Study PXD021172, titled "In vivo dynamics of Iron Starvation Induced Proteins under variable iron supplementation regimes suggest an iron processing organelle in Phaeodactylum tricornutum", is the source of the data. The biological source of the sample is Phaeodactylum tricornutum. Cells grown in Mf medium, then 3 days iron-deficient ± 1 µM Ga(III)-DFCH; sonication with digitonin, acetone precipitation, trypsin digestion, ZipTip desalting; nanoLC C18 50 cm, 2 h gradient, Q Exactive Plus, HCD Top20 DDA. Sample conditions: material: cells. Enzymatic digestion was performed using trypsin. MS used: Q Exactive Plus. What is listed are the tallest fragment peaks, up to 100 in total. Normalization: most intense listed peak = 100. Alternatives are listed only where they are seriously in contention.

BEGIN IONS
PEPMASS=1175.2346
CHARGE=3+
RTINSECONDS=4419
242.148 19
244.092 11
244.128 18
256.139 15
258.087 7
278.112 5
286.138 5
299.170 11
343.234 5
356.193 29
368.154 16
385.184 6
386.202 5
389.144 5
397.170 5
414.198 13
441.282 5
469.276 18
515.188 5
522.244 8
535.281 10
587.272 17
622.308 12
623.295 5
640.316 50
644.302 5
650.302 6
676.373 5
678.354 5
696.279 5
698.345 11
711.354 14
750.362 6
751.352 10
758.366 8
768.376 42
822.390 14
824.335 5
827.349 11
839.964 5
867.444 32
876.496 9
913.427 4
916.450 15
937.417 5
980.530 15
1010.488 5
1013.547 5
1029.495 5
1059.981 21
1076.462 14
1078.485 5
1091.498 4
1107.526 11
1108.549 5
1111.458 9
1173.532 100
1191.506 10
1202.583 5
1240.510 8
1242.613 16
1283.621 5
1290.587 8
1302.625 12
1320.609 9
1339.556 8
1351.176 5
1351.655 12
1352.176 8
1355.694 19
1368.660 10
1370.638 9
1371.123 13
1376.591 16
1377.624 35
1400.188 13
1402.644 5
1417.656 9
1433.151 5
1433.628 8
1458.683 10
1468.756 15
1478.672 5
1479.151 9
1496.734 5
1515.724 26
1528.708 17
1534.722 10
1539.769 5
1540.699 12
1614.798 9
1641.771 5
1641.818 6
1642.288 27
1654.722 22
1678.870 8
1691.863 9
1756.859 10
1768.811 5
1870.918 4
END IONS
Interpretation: [Carbamidomethyl]-AIGGLVTDGSVRDTDEIINYGFPC[Carbamidomethyl]FAYSTTAR - leaning
Observed mass: 3522.682 Da
Labelled peaks: 1173.53 y10; 1377.62 y12; 356.19 b4; 1654.72 y14; 242.15 b2; 244.13 internal GSV; 469.28 b5; 587.27 y10^2; 916.45 y8; 822.39 b16^2; 1076.46 y9; 1540.70 y13; 299.17 b3; 698.35 y6; 535.28 y5; 1756.86 b17; 1320.61 y11; 1370.64 y24^2; 1641.77 y30^2; 1478.67 y26^2; 1496.73 b15-H2O; 441.28 a5